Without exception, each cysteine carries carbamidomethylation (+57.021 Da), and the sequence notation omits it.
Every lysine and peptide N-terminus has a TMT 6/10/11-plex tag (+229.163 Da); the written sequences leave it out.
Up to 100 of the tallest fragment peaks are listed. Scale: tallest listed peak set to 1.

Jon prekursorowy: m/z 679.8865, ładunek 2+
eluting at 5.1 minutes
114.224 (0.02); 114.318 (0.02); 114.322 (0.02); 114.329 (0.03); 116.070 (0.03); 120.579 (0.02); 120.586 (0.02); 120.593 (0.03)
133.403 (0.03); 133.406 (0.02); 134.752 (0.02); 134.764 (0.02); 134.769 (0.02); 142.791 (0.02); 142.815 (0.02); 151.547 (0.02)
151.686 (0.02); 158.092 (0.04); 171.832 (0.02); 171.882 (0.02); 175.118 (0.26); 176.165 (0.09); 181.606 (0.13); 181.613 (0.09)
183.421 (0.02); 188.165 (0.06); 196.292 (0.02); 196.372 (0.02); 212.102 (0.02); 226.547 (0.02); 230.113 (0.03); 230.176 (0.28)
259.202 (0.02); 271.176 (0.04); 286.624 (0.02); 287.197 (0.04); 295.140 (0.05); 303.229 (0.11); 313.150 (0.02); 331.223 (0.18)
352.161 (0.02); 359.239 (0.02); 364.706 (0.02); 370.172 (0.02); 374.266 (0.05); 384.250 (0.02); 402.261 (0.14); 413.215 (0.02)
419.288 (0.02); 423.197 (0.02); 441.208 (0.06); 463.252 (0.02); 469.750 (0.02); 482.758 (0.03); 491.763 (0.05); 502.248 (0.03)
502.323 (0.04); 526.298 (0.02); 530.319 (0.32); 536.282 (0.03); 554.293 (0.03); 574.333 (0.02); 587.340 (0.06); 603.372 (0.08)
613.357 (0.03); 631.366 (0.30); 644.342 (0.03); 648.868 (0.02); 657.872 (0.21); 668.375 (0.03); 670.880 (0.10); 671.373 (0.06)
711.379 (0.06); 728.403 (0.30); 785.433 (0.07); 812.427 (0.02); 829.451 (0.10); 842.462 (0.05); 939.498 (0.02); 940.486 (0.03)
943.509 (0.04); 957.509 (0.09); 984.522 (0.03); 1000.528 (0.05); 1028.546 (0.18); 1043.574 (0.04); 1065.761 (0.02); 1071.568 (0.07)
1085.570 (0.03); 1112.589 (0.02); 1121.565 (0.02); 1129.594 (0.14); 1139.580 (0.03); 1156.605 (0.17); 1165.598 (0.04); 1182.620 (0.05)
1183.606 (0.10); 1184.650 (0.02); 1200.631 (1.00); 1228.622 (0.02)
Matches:
* TAQTPGGTGALR - confident
Modified residues: only the fixed ones; Molecular formula: C54[13C]4H100N17[15N]O19; Monoisotopic mass: 1357.7517 Da; Error: +5.0 ppm; Matched intensity: 46%; Bonds covered: 11 of 11; Protein: Aspartate aminotransferase (aspC, P00509); Precursor neutral mass: 1357.758 Da; Order not fixed by the main ion series: none
Peak identities: y1-NH3 at 158.092 | y1 at 175.118 | internal PGG at 212.102 | internal QT at 230.113 | y2-NH3 at 271.176 | a1 at 303.229 | internal TPGG at 313.150 | b1 at 331.223 | y3 at 359.239 | y8^2+ at 364.706 | internal PGGTG at 370.172 | a2 at 374.266 | b2-H2O at 384.250 | b2 at 402.261 | internal PGGTGA at 441.208 | a3 at 502.323 | b3 at 530.319 | y6 at 574.333 | b4-H2O at 613.357 | b4 at 631.366 | parent-H2O^2+ at 670.880 | parent-NH3^2+ at 671.373 | b5-NH3 at 711.379 | b5 at 728.403 | b6 at 785.433 | y9-NH3 at 812.427 | y9 at 829.451 | b7 at 842.462 | y10-H2O at 939.498 | y10-NH3 at 940.486 | b8 at 943.509 | y10 at 957.509 | b9 at 1000.528 | y11 at 1028.546 | a10 at 1043.574 | b10 at 1071.568 | b11 at 1184.650

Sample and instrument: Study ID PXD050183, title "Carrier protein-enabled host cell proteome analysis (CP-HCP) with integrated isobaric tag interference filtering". This one is from Escherichia coli. Sample details: strain: DH5-alpha; material: cell lysate digest; medium: LB broth. Peptides were produced with trypsin as the protease. Fragment spectra were generated by HCD and measured on Orbitrap Fusion.